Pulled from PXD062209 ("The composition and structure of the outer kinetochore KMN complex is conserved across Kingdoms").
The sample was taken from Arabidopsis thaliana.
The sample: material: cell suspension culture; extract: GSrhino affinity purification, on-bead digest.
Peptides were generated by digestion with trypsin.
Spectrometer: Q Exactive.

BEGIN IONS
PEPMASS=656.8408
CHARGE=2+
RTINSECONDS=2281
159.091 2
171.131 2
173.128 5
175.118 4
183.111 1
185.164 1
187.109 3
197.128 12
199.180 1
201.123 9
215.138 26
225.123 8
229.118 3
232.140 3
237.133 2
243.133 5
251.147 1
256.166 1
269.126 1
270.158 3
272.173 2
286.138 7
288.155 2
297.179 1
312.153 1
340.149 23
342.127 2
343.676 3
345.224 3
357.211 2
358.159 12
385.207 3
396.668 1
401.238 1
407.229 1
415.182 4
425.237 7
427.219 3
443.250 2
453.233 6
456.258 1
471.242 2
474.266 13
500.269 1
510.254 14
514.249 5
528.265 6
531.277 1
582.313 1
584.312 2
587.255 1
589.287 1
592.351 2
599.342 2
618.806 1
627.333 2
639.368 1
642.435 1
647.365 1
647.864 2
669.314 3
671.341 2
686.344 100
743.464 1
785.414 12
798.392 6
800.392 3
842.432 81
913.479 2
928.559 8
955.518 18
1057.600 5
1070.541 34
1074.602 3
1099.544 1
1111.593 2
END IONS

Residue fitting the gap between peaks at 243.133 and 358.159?
The gap amounts to 115.026; the matching residue is aspartate (D) at residue mass 115.027.

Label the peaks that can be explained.
175.118 -> y1; 232.140 -> y2; 345.224 -> y3; 474.266 -> y4; 589.287 -> y5; 686.344 -> y6; 343.676 -> y6++; 785.414 -> y7; 842.432 -> y8; 955.518 -> y9; 1070.541 -> y10; 243.133 -> b2; 358.159 -> b3; 471.242 -> b4; 528.265 -> b5; 627.333 -> b6; 456.258 -> y4-H2O; 669.314 -> y6-NH3; 225.123 -> b2-H2O; 340.149 -> b3-H2O; 453.233 -> b4-H2O; 510.254 -> b5-H2O; 215.138 -> a2; 443.250 -> a4; 500.269 -> a5; 599.342 -> a6; 197.128 -> int(VP); 201.123 -> int(ID-CO); 229.118 -> int(ID); 286.138 -> int(DIG); 312.153 -> int(VPD); 342.127 -> int(PDE); 385.207 -> int(DIGV); 415.182 -> int(DEIG)

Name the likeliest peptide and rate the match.
EIDIGVPDEIGR, very strong

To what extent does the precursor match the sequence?
The calculated m/z is 656.8408, so the error is 0.0 ppm.

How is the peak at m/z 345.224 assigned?
The ion y3 accounts for m/z 345.224: the last 3 residues (IGR), charge 1+.